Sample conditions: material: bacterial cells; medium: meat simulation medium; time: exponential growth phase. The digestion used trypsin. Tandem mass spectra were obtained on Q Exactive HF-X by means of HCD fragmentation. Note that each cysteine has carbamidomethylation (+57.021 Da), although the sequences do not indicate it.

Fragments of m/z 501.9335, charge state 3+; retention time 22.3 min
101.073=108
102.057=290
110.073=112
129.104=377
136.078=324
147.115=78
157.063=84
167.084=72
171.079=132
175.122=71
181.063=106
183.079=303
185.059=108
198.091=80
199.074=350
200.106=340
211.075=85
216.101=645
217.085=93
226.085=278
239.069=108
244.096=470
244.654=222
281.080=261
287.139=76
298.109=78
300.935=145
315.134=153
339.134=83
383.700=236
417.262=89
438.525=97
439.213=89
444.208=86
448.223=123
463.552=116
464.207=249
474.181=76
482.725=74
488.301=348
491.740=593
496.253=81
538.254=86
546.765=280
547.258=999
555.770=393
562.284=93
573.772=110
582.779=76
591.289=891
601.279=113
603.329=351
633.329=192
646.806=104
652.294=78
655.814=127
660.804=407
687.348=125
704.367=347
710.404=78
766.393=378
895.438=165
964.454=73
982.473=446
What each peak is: 147.115 is y1 +K, 633.329 is y6, 704.367 is y7 +A, 129.104 is y1-H2O, 496.253 is prec-NH3+++, 101.073 is Imm-Q, 102.057 is Imm-E
Proposed peptide: KEADDKIAAESQAK
ID confidence: fairly high
Competing matches: none close
Elemental formula: C62H106N18O25
Intensity explained: 11%
Bond coverage: 3 of 13
Protein: Putative host cell surface-exposed lipoprotein Ltp-like HTH region domain-containing protein (CKN69_11870, A0A7Z8G3E2)
Residues: 63-76
Observed mass: 1502.779 Da
Order not fixed by the main ion series: K1-I7, A9-A13